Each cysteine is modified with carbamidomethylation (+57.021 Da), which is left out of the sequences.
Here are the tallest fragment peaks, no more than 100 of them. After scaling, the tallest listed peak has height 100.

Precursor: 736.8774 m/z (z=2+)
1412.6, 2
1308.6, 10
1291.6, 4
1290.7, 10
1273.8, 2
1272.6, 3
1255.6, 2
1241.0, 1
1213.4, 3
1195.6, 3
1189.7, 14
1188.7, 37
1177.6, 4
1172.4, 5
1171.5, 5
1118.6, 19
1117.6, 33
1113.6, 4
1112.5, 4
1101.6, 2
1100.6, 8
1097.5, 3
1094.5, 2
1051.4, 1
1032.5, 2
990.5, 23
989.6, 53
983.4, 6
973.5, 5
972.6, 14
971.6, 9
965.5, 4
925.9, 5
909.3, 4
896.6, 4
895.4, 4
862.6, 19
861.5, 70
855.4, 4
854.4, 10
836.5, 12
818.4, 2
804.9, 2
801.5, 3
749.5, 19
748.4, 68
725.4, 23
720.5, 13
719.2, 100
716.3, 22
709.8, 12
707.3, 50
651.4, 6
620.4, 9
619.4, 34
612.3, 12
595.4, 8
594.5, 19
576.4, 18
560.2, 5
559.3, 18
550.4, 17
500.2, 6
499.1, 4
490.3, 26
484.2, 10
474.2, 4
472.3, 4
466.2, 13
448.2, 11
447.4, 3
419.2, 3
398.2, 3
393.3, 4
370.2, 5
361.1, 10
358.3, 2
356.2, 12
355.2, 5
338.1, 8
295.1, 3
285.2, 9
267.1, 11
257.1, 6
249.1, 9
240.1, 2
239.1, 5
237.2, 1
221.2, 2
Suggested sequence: [Acetyl]-ELAQQIEEETIK
Certainty: likely
Neutral mass: 1471.740 Da
What each peak is: 861.5 is y7 | 748.4 is y6 | 989.6 is y8 | 1188.7 is y10 | 619.4 is y5 | 1117.6 is y9 | 490.3 is y4 | 990.5 is y8+i | 725.4 is b6 | 862.6 is y7+i | 1118.6 is y9+i | 749.5 is y6+i | 559.3 is y9(2+) | 550.4 is y9-H2O(2+) | 972.6 is y8-NH3 | 1189.7 is y10+i | 466.2 is b4-H2O | 612.3 is b5 | 836.5 is b7-H2O | 356.2 is b3 | 267.1 is b2-H2O | 1308.6 is b11-H2O | 484.2 is b4 | 854.4 is b7 | 285.2 is b2 | 971.6 is y8-H2O | 620.4 is y5+i | 1100.6 is y9-NH3 | 338.1 is b3-H2O | 257.1 is a2 | 983.4 is b8 | 651.4 is y11(2+) | 973.5 is y8-NH3+i | 1112.5 is b9 | 472.3 is y4-H2O | 1113.6 is b9+i | 965.5 is b8-H2O | 855.4 is b7+i | 1213.4 is b10 | 1195.6 is b10-H2O | 1101.6 is y9-NH3+i | 1094.5 is b9-H2O

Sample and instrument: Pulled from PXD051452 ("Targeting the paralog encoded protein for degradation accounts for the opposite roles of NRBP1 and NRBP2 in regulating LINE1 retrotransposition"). The biological source of the sample is Homo sapiens. Conditions of this sample: strain: MCF-7; material: cells; extract: immunoprecipitate, in-gel trypsin digest. Enzyme: trypsin. MS2 resolution: low (0.5 m/z tolerance).